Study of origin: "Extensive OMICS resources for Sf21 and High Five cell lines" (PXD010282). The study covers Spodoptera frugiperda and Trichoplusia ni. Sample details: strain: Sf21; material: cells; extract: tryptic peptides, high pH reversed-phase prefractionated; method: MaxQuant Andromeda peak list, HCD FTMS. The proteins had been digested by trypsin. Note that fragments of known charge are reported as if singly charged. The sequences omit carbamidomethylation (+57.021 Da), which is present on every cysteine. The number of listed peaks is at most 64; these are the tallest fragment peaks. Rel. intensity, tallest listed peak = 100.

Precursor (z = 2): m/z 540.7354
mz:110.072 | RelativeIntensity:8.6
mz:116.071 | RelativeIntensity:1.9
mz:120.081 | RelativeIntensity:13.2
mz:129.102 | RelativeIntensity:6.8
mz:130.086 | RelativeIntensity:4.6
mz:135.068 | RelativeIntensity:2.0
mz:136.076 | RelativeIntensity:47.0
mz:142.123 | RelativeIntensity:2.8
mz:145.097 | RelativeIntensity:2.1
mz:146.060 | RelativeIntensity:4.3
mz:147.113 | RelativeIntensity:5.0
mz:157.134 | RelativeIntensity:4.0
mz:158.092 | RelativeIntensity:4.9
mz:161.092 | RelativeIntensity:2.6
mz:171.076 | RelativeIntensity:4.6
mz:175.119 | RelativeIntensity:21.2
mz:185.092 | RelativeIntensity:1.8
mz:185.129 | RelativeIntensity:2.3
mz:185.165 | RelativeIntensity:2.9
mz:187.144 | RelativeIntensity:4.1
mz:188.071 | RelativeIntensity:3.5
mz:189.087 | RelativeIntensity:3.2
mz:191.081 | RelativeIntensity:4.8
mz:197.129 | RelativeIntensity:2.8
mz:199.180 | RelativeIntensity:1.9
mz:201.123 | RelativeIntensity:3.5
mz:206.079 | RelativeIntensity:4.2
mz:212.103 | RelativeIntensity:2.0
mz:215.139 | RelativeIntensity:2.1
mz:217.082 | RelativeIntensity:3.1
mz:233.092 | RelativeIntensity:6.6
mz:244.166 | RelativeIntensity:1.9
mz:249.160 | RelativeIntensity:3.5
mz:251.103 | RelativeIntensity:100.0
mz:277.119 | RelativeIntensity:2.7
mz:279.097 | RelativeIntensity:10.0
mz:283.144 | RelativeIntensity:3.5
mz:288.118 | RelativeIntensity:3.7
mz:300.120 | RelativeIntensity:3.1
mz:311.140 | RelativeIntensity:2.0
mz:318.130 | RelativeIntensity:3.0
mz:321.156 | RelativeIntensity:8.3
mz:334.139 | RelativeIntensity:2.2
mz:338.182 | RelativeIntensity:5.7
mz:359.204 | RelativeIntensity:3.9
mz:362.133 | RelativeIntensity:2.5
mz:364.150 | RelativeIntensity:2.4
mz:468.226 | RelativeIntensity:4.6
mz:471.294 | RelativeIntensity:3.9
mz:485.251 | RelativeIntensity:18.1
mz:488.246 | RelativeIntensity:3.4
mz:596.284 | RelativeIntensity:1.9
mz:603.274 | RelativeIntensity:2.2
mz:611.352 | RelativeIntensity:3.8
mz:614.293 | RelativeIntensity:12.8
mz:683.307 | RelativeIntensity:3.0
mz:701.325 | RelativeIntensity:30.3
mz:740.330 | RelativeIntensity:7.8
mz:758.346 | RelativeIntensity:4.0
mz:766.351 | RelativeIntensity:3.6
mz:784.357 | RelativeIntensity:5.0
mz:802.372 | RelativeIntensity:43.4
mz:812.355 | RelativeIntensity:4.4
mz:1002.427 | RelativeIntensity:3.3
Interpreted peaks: 175.119 (y1 +R) | 338.182 (y2 +Y) | 485.251 (y3 +F) | 614.293 (y4 +E) | 701.325 (y5 +S) | 802.372 (y6 +T) | 279.097 (b2 +DY) | 158.092 (y1-NH3) | 321.156 (y2-NH3) | 468.226 (y3-NH3) | 596.284 (y4-H2O) | 784.357 (y6-H2O) | 362.133 (b3-H2O) | 251.103 (a2) | 161.092 (internal TS-CO) | 171.076 (internal TS-H2O) | 189.087 (internal TS) | 217.082 (internal SE) | 277.119 (internal EF) | 283.144 (internal FY-CO) | 300.120 (internal TSE-H2O) | 311.140 (internal FY) | 318.130 (internal TSE) | 364.150 (internal SEF) | 120.081 (immonium F) | 136.076 (immonium Y)
Candidates, best first:
1. DYTSEFYR, probability 99%
PTMs: none
Molecular formula: C49H65N11O17
Monoisotopic mass: 1079.4560 Da
Share of listed intensity explained: 72%
Stretches of unproven order: D1-Y2